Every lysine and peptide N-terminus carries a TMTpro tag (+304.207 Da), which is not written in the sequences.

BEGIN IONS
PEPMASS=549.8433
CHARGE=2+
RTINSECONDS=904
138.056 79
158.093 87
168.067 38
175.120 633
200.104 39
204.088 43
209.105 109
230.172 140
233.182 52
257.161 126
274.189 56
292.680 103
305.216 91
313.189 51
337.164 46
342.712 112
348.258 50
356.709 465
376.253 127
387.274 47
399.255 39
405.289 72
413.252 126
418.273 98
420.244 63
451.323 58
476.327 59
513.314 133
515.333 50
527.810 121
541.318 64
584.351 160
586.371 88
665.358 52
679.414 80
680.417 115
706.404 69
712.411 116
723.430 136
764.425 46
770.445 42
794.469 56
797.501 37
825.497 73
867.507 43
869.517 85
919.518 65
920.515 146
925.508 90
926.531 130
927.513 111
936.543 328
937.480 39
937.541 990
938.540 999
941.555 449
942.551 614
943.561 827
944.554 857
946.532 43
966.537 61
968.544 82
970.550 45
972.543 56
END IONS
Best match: AHAQLVR
Posterior probability: 99%
Other possibilities: -
Monoisotopic mass: 1097.6630 Da
Mass error: +8.2 ppm
Bonds covered: 6 of 6
From protein: Guanine nucleotide-binding protein G(q) subunit alpha (Gnaq, P21279)
Residues: 108-114
Assignments: 158.093 y1-NH3, 175.120 y1, 257.161 y2-NH3, 274.189 y2, 305.216 whole tag, 313.189 internal-AQL, 337.164 internal-HAQ, 348.258 a1, 356.709 b4++, 376.253 b1, 387.274 y3, 413.252 b5++, 513.314 b2, 515.333 y4, 584.351 b3, 586.371 y5, 706.404 y6-NH3, 712.411 b4, 723.430 y6, 797.501 a5, 825.497 b5

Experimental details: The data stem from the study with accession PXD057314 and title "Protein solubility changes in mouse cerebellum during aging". Origin (species): Mus musculus. Recorded for this sample: run type: fraction series; material: cerebellum; fraction: 64. The proteins had been digested by trypsin. The fragmentation method was HCD, and the measurements were made on Orbitrap Exploris 480.